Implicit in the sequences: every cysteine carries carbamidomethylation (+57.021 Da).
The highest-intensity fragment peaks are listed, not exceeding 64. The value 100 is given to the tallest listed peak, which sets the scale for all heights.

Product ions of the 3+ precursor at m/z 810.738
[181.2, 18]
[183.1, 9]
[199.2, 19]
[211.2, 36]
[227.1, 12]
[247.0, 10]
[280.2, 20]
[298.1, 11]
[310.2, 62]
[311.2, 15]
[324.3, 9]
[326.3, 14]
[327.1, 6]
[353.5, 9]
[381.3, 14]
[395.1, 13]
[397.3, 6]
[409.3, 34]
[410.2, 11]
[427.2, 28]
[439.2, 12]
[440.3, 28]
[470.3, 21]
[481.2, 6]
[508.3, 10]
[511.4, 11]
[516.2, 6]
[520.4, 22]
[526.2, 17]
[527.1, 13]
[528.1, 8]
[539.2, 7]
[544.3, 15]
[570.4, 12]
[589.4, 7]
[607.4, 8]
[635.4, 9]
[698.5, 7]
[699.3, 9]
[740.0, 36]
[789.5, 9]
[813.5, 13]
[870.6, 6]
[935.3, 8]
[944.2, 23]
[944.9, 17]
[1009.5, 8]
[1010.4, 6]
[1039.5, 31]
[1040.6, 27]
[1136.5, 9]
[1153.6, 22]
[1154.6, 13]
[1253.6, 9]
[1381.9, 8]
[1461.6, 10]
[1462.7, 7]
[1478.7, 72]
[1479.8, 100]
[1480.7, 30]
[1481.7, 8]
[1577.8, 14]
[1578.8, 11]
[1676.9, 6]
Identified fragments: 470.3 = y3 +WHK; 698.5 = y5 +LD; 813.5 = y6 +D; 1039.5 = y8 +PE; 520.4 = y8++; 1153.6 = y9 +N; 1478.7 = y12 +PEV; 740.0 = y12++; 1577.8 = y13 +V; 789.5 = y13++; 1676.9 = y14 +V; 944.2 = y16++ +PL; 247.0 = b2 +MD; 544.3 = b5 +PTV; 1136.5 = y9-NH3; 427.2 = b4-H2O; 526.2 = b5-H2O; 1154.6 = y9 isotope; 1578.8 = y13 isotope
Best candidate: MDPTVPLVVPEVNPEDLDWHK 0.99
Modifications: none
Calculated mass: 2429.1937 Da
Matched intensity: 35%
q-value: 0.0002

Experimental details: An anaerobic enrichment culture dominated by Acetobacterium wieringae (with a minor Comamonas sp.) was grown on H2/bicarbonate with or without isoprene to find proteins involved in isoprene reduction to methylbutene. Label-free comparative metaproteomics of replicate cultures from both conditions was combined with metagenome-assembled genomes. Sample details: organism: enrichment culture (Acetobacterium wieringae and Comamonas sp.); material: cells; medium: H2/bicarbonate minimal medium; treatment: isoprene; time: 10 days. Enzyme: trypsin. The instrument in this experiment was Orbitrap Fusion Lumos; ions were fragmented by HCD. The fragment scans are low resolution (about ±0.5 m/z).